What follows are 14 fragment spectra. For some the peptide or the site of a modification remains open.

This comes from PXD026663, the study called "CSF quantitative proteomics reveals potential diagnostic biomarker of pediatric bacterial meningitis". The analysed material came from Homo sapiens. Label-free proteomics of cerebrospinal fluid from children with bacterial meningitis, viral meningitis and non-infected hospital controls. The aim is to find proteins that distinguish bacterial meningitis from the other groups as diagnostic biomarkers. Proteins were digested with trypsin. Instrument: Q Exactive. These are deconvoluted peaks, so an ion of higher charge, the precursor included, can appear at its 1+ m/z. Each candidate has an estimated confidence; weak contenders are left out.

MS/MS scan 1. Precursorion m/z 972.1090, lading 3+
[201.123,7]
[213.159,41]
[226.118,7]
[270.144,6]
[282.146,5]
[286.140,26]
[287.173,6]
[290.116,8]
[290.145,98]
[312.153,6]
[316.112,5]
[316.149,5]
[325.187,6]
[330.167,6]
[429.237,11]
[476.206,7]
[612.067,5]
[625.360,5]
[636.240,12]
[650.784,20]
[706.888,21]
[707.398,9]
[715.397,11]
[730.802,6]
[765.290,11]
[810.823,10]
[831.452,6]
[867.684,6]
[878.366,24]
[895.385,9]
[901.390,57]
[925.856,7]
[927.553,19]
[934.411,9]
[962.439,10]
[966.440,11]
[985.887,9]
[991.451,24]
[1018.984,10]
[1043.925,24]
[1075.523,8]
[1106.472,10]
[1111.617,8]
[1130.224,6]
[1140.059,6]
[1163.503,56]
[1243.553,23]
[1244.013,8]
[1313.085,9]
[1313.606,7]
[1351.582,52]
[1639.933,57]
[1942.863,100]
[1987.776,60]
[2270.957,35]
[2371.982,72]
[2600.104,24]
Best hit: LVTDLTK[+57.0215]VHTEC[+57.0215]C[+57.0215]HGDLLEC[+57.0215]ADDR
Conf.: 75%
Fragment matches: 290.145 y2 | 476.206 y4 | 636.240 y5 | 765.290 y6 | 878.366 y7 | 991.451 y8 | 1106.472 y9 | 1163.503 y10 | 650.784 y11^2+ | 730.802 y12^2+ | 810.823 y13^2+ | 925.856 y15^2+ | 1987.776 y16 | 1043.925 y17^2+ | 1243.553 y20^2+ | 1351.582 y22^2+ | 901.390 y22^3+ | 934.411 y23^3+ | 213.159 b2 | 429.237 b4 | 927.553 b8 | 962.439 b16^2+ | 1018.984 b17^2+ | 1075.523 b18^2+ | 1140.059 b19^2+ | 1313.085 b22^2+ | 985.887 y16-17^2+ | 625.360 b6-18 | 966.440 precursor-17^3+ | 201.123 internal-VT | 286.140 internal-GDL | 287.173 internal-TK[+57.0215] | 316.149 internal-VTD | 330.167 internal-TDL

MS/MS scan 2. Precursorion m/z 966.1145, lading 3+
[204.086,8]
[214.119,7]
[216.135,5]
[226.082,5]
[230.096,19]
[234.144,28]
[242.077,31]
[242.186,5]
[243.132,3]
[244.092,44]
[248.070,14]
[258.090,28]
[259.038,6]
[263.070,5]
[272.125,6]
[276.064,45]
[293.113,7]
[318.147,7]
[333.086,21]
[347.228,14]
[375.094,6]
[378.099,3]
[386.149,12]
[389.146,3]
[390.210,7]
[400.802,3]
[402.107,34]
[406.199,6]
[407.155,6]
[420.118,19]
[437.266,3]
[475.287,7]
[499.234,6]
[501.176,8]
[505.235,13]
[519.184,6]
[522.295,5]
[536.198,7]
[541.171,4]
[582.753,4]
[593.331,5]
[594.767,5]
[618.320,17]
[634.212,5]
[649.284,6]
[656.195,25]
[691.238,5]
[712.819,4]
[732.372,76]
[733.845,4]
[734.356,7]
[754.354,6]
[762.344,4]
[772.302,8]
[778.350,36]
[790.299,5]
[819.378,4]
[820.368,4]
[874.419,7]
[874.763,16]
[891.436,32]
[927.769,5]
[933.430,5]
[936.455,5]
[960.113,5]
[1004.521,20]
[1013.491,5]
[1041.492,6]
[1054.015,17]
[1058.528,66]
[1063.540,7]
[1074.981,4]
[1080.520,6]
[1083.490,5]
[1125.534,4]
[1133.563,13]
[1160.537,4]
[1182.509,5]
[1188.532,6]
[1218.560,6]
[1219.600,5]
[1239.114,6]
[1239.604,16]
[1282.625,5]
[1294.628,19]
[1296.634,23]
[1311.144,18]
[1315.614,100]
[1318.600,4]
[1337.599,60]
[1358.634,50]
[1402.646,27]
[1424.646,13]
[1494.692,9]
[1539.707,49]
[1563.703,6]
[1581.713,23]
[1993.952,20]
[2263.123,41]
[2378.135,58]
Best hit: not identified

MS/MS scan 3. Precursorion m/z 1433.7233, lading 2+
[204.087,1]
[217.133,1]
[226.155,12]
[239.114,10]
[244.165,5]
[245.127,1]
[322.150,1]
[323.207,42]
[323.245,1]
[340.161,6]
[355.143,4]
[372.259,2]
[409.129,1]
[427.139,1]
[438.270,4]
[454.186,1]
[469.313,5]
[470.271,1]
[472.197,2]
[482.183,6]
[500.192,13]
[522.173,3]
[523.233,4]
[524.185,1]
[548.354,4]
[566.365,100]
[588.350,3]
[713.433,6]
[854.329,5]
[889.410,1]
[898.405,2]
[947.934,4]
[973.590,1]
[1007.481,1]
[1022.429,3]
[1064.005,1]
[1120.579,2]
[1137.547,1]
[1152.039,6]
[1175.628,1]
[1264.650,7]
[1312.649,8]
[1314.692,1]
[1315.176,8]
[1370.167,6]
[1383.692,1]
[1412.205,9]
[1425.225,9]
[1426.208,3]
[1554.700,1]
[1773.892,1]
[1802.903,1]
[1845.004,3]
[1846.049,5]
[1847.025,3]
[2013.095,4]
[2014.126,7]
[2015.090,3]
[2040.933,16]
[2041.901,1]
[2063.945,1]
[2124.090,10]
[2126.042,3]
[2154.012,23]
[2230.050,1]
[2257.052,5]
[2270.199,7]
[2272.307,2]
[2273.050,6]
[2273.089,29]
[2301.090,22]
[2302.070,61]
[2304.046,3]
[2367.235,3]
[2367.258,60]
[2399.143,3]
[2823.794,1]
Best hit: THTC[+57.0215]PPC[+57.0215]PAPELLGGPSVFLFPPKPK with a sodium ion in place of a proton (+21.982 Da); the site is not settled
Conf.: 90%
Fragment matches: 244.165 y2 | 372.259 y3 | 469.313 y4 | 566.365 y5 | 713.433 y6 | 973.590 y8 | 1845.004 y17 | 2013.095 y19 | 2270.199 y21 | 2367.258 y22 | 1314.692 y24^2+ | 239.114 b2 | 340.161 b3 | 500.192 b4 | 854.329 b7 | 1022.429 b9 | 2040.933 b19 | 2154.012 b20 | 2301.090 b21 | 226.155 y2-18 | 1175.628 y22-17^2+ | 322.150 b3-18 | 482.183 b4-18 | 472.197 a4 | 2273.089 a21 | 1425.225 precursor-17^2+ | 217.133 internal-FP-28 | 245.127 internal-FP | 323.207 internal-PPK | 355.143 internal-C[+57.0215]PP | 523.233 internal-PPC[+57.0215]PA

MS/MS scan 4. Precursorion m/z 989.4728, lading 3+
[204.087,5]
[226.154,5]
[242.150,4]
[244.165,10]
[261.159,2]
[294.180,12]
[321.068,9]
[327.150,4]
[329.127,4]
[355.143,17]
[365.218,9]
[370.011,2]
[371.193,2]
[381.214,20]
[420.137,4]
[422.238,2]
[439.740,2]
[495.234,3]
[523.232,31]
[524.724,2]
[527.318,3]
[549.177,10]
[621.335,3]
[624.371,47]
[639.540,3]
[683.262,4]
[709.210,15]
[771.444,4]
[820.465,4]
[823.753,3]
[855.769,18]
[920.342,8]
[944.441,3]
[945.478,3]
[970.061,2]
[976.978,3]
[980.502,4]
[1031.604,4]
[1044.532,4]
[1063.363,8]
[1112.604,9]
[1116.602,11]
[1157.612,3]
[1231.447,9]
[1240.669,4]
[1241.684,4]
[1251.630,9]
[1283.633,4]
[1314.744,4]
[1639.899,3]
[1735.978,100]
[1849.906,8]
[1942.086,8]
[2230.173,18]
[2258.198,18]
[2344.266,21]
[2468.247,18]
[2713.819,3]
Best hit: C[+57.0215]C[+57.0215]VEC[+57.0215]PPC[+57.0215]PAPPVAGPSVFLFPPK[+58.0055]PK
Conf.: 40%
Fragment matches: 244.165 y2 | 527.318 y4 | 624.371 y5 | 771.444 y6 | 1314.744 y11 | 1735.978 y16 | 2258.198 y21 | 321.068 b2 | 420.137 b3 | 549.177 b4 | 709.210 b5 | 226.154 y2-18 | 261.159 internal-FL | 294.180 internal-PPV | 329.127 internal-C[+57.0215]PA | 355.143 internal-C[+57.0215]PP | 365.218 internal-APPV | 381.214 internal-PPK[+58.0055] | 422.238 internal-PPVAG | 523.232 internal-PPC[+57.0215]PA

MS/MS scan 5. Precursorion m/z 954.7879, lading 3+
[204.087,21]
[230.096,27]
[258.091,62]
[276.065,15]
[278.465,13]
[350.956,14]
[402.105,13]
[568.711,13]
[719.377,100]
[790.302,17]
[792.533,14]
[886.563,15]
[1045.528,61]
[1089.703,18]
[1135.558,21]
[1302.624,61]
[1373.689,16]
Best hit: C[+57.0215]PDIWLGC[+57.0215]IMEDTGFYLPRKFSR as its M+1 isotope
Conf.: 30%
Fragment matches: 1302.624 y21^2+ | 258.091 b2 | 230.096 a2

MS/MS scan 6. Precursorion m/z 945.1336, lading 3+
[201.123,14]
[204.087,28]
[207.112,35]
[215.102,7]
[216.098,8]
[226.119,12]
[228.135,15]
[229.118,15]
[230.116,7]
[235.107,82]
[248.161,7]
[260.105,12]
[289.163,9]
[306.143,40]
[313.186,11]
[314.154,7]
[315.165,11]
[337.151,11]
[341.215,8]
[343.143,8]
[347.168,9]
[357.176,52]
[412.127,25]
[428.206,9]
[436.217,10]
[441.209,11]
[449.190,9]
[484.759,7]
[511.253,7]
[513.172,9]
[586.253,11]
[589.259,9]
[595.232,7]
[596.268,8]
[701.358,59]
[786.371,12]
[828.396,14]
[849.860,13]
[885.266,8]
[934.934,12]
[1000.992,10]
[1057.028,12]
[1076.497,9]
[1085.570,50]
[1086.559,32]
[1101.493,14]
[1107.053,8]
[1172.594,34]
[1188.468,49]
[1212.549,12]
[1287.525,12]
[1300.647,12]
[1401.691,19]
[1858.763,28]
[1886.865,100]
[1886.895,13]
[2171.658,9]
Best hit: YAATSQVLLPSKDVMQGTDEH[+57.0215]VVC[+57.0215]K
Conf.: 25%
Next best: YAATSQVLLPSKDVMQGTDE[+57.0215]HVVC[+57.0215]K (10%)
The fragments leave the site open.
Fragment matches, assuming the first: 828.396 y6 | 1101.493 y9 | 1886.865 y16 | 1057.028 y18^2+ | 235.107 b2 | 306.143 b3 | 934.934 y16-18^2+ | 207.112 a2 | 313.186 internal-PSK | 315.165 internal-SQV | 341.215 internal-QVL

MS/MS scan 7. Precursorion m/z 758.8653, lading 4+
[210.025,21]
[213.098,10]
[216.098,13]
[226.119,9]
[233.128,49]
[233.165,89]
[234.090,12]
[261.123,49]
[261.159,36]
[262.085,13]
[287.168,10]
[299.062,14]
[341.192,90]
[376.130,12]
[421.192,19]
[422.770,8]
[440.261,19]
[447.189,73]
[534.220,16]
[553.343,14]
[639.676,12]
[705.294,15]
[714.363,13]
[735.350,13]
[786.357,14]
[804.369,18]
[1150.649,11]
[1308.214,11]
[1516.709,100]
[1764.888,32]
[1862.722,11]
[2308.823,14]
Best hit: FLC[+57.0215]TGGVSPYADPNTC[+57.0215]RGDSGGPLIVH[+57.0215]K
Conf.: 35%
Fragment matches: 341.192 y2 | 440.261 y3 | 553.343 y4 | 1764.888 y16 | 261.159 b2 | 421.192 b3 | 735.350 b7 | 804.369 b8-18 | 233.165 a2 | 216.098 internal-TGG | 376.130 internal-NTC[+57.0215] | 447.189 internal-PYAD

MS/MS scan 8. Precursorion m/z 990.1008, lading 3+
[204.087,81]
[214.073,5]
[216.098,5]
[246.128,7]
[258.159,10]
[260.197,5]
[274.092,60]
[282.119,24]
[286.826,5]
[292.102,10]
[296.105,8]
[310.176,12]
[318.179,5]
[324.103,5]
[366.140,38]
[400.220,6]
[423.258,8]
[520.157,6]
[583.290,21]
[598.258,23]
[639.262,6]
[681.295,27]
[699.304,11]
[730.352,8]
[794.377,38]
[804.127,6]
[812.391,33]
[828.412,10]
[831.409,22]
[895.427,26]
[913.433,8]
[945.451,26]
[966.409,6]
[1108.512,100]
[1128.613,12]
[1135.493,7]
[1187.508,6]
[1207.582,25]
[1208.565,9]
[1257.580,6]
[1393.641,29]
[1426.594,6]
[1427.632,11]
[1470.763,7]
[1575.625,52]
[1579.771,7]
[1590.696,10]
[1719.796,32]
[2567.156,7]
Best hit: [+57.0215]-SHSTQTLTC[+57.0215]NSDGEWVYNTFC[+57.0215]IYK
Conf.: 50%
Next best: SH[+57.0215]STQTLTC[+57.0215]NSDGEWVYNTFC[+57.0215]IYK (25%)
The fragments leave the site open.
Fragment matches, assuming the first: 310.176 y2 | 423.258 y3 | 583.290 y4 | 730.352 y5 | 831.409 y6 | 945.451 y7 | 1108.512 y8 | 1207.582 y9 | 1393.641 y10 | 1135.493 y18^2+ | 282.119 b2 | 598.258 b5 | 699.304 b6 | 812.391 b7 | 913.433 b8 | 1187.508 b10 | 1575.625 b14 | 681.295 b6-18 | 794.377 b7-18 | 895.427 b8-18 | 216.098 internal-NT

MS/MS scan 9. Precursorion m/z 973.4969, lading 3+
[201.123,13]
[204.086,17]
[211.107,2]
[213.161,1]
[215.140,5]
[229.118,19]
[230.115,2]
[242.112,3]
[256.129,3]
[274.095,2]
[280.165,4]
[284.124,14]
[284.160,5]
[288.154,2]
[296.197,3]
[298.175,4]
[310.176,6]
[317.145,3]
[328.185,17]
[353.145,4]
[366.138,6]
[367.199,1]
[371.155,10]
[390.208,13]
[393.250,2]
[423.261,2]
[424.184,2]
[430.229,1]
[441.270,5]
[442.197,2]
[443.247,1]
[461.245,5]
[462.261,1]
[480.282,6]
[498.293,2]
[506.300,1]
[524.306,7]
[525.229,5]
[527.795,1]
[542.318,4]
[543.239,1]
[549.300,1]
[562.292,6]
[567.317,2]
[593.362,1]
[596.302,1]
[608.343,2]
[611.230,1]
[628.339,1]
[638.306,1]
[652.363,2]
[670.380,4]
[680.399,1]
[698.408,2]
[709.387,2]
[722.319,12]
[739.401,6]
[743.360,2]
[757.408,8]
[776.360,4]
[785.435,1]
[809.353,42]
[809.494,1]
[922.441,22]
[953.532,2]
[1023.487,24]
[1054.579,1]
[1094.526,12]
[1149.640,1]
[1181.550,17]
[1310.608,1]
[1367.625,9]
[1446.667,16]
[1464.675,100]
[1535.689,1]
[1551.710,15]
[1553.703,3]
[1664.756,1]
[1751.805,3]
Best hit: [+57.0215]-TGTITTFEHAHNM[+15.9949]RVMKFSVSPVVR
Conf.: 20%
Next best: [+57.0215]-TGTITTFEHAHNMRVM[+15.9949]KFSVSPVVR (5%)
The fragments leave the site open.
Fragment matches, assuming the first: 1149.640 y10 | 317.145 b3 | 430.229 b4 | 1367.625 b12 | 1751.805 b15-18

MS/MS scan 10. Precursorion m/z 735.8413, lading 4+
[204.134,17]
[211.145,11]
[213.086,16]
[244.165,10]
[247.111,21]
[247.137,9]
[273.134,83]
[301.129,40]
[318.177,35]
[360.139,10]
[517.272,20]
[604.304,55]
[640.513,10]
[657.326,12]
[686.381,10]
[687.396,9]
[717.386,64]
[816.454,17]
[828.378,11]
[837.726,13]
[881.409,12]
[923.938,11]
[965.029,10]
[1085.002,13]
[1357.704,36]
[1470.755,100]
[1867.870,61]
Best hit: NWETEITAQPDGGKTENC[+57.0215]AVLSGAANGK with a sodium ion in place of a proton (+21.982 Da); the site is not settled
Conf.: 40%
Fragment matches: 204.134 y2 | 318.177 y3 | 517.272 y6 | 604.304 y7 | 717.386 y8 | 816.454 y9 | 1867.870 y19 | 837.726 y25^3+ | 301.129 b2 | 273.134 a2 | 213.086 internal-PD | 360.139 internal-ETE

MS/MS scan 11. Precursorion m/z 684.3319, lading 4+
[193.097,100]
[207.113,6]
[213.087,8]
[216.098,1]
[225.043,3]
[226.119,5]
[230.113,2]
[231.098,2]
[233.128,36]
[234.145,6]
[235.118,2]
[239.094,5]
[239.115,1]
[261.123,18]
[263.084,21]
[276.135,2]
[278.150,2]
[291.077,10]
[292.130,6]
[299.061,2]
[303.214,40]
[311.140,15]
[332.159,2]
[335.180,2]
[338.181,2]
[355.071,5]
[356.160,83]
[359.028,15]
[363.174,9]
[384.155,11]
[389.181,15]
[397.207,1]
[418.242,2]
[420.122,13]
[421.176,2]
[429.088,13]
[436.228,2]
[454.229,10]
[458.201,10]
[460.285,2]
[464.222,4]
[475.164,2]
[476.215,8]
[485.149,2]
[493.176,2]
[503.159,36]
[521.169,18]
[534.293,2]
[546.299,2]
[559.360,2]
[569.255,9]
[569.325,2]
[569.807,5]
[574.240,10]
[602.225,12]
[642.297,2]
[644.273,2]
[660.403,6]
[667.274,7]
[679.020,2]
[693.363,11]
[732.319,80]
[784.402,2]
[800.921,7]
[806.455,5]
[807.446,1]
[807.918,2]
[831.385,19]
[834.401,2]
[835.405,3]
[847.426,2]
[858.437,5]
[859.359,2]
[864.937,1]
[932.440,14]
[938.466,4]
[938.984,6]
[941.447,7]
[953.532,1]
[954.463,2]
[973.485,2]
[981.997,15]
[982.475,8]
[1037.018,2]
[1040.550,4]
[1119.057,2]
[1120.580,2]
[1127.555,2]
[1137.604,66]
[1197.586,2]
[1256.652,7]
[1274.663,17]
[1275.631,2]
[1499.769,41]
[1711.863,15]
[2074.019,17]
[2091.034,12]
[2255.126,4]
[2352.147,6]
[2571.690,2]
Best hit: [+57.0215]-YYPYQSFQTPQHPSFLFQDKR
Conf.: 70%
Fragment matches: 303.214 y2 | 418.242 y3 | 546.299 y4 | 693.363 y5 | 806.455 y6 | 953.532 y7 | 1040.550 y8 | 1137.604 y9 | 1274.663 y10 | 1499.769 y12 | 800.921 y13^2+ | 864.937 y14^2+ | 938.466 y15^2+ | 981.997 y16^2+ | 2091.034 y17 | 1127.555 y18^2+ | 784.402 y19^3+ | 384.155 b2 | 644.273 b4 | 859.359 b6 | 338.181 y5-18^2+ | 1120.580 y9-17 | 1256.652 y10-18 | 1711.863 y14-17 | 973.485 y16-17^2+ | 2074.019 y17-17 | 1037.018 y17-18^2+ | 1119.057 y18-17^2+ | 193.097 a1 | 356.160 a2 | 216.098 internal-QS | 226.119 internal-PQ | 230.113 internal-QT | 233.128 internal-YP-28 | 235.118 internal-HP | 261.123 internal-YP | 276.135 internal-FQ | 292.130 internal-YQ | 332.159 internal-PSF | 389.181 internal-PYQ | 464.222 internal-TPQH | 476.215 internal-PYQS

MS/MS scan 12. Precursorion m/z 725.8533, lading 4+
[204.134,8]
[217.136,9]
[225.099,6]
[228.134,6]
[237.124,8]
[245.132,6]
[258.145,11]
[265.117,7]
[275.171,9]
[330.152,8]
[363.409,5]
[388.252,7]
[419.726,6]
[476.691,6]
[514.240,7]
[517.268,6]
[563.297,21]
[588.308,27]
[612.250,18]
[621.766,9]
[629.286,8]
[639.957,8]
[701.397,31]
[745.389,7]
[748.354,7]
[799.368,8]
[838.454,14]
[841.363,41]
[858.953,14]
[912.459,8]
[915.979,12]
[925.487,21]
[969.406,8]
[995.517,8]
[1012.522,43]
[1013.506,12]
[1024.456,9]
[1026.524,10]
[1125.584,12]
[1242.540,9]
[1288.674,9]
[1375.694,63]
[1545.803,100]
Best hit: [+57.0215]-NWRDPDQTDGLGLSYLSSHIANVER
Conf.: 60%
Next best: NWRD[+57.0215]PDQTDGLGLSYLSSHIANVER (10%)
The fragments leave the site open.
Fragment matches, assuming the first: 517.268 y4 | 588.308 y5 | 701.397 y6 | 838.454 y7 | 419.726 y7^2+ | 925.487 y8 | 1012.522 y9 | 1125.584 y10 | 563.297 y10^2+ | 1288.674 y11 | 1375.694 y12 | 1545.803 y14 | 915.979 y17^2+ | 629.286 b4 | 841.363 b6 | 969.406 b7 | 621.766 b10^2+ | 612.250 b4-17 | 476.691 b7-17^2+ | 330.152 a2 | 225.099 internal-SH | 228.134 internal-GLG | 258.145 internal-GLS

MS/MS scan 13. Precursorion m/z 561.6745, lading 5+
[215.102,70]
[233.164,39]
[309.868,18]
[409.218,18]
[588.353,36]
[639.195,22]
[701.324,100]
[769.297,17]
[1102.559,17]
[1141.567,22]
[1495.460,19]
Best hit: DVC[+57.0215]KNYAEAKDVFLGMFLYEYAR as its M+2 isotope
Conf.: 60%
Fragment matches: 409.218 y3 | 701.324 y5 | 215.102 b2 | 1141.567 y19-18^2+

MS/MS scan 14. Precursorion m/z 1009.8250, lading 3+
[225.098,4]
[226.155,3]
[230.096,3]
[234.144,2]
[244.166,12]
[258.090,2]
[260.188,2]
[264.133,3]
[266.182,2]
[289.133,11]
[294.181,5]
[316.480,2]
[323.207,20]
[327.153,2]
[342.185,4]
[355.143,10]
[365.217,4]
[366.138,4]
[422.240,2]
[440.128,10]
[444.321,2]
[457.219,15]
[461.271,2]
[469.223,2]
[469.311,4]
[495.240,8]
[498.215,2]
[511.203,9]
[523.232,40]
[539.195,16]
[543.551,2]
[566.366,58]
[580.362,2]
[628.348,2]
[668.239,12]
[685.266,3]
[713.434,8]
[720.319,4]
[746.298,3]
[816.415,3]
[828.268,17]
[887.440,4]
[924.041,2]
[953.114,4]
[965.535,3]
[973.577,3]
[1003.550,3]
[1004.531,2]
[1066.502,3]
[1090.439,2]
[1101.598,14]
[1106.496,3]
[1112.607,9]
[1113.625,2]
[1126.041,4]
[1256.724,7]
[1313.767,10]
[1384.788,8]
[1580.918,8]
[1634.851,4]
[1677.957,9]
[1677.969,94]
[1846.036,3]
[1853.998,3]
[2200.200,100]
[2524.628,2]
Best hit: KC[+57.0215]C[+47.9847]VEC[+57.0215]PPC[+57.0215]PAPPVAGPSVFLFPPKPK
Conf.: 70%
Fragment matches: 244.166 y2 | 469.311 y4 | 566.366 y5 | 713.434 y6 | 973.577 y8 | 1313.767 y12 | 1384.788 y13 | 1580.918 y15 | 1677.969 y16 | 1003.550 y19^2+ | 2200.200 y21 | 289.133 b2 | 440.128 b3 | 539.195 b4 | 668.239 b5 | 828.268 b6 | 226.155 y2-18 | 511.203 a4 | 230.096 internal-C[+57.0215]P-28 | 258.090 internal-C[+57.0215]P | 294.181 internal-PPV | 323.207 internal-PPK | 355.143 internal-C[+57.0215]PP | 365.217 internal-APPV | 422.240 internal-PPVAG | 523.232 internal-PPC[+57.0215]PA